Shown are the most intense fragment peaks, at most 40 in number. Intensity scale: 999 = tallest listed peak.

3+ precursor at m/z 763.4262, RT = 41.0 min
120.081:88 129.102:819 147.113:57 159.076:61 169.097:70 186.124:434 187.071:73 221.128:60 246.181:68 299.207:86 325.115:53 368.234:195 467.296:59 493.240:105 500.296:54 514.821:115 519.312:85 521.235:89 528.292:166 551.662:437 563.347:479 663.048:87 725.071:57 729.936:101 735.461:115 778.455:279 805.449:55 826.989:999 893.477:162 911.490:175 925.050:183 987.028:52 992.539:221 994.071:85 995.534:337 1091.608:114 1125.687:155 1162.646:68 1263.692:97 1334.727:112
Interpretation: IGKPAPDFKATAVVDGAFKEVK [confident, 99%]
Chemical formula: C106H170N26O30; Error: -0.4 ppm; Explained intensity: 36%; Taxon: Homo sapiens
Fragment matches:
129.102	y1-H2O
995.534	y19++
992.539	y9
911.490	y17++
893.477	y8
1091.608	y10
1334.727	y13
1263.692	y12
120.081	immonium F
299.207	b3
1162.646	y11
246.181	y2
467.296	b5
147.113	y1
805.449	y15++
987.028	y19-NH3++

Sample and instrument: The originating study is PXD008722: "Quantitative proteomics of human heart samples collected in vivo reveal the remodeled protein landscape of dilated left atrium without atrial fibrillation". In terms of species, the sample is from Homo sapiens. Digestion protease: trypsin. Instrument: Q Exactive; fragmentation: HCD.